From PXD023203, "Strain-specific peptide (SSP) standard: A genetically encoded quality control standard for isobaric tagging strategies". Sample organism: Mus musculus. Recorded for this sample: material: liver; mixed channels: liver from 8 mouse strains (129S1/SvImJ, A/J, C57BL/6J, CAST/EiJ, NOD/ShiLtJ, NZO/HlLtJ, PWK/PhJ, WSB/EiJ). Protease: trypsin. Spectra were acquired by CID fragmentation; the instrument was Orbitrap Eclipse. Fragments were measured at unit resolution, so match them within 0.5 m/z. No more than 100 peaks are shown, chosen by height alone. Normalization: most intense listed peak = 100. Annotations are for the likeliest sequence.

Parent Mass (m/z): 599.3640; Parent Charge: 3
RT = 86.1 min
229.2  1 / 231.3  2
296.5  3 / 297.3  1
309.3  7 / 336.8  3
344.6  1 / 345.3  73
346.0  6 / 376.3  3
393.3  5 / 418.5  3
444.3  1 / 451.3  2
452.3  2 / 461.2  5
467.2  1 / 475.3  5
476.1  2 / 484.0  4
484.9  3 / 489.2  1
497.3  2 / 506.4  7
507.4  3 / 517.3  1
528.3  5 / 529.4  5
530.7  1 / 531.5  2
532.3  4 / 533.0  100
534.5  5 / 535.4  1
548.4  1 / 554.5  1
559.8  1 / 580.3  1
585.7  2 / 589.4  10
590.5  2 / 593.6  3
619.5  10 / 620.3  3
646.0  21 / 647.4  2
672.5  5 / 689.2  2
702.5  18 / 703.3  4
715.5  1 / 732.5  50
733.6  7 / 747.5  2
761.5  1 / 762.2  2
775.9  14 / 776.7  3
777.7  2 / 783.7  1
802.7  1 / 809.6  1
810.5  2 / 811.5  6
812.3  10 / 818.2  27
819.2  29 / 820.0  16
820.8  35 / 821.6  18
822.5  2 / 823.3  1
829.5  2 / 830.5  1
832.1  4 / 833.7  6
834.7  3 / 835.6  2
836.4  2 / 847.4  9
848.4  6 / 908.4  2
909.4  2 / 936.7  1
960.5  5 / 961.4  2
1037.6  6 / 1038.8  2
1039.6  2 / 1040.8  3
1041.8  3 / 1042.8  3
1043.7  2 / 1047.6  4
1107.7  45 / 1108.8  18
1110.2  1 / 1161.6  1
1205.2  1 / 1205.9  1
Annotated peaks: 393.3 (y3); 506.4 (y4); 619.5 (y5); 732.5 (y6); 847.4 (y7); 1107.7 (y9); 231.3 (b1^2); 345.3 (b3^2); 533.0 (b6^2); 589.4 (b7^2); 646.0 (b8^2); 702.5 (b9^2); 775.9 (b10^2); 811.5 (b11^2); 376.3 (y3-NH3); 672.5 (b3-NH3); 1047.6 (b6-NH3); 733.6 (y6 isotope); 848.4 (y7 isotope); 1108.8 (y9 isotope)
Putative peptide: (+304.21)-RLDFLDILLFAR
Estimated confidence: 99%
Modified residues: a TMTpro tag on the N-terminus | Calculated mass: 1795.0681 Da | Precursor error: +1.2 ppm | Intensity explained: 57% | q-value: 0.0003 | Stretches of unproven order: L2-D3, F4-L5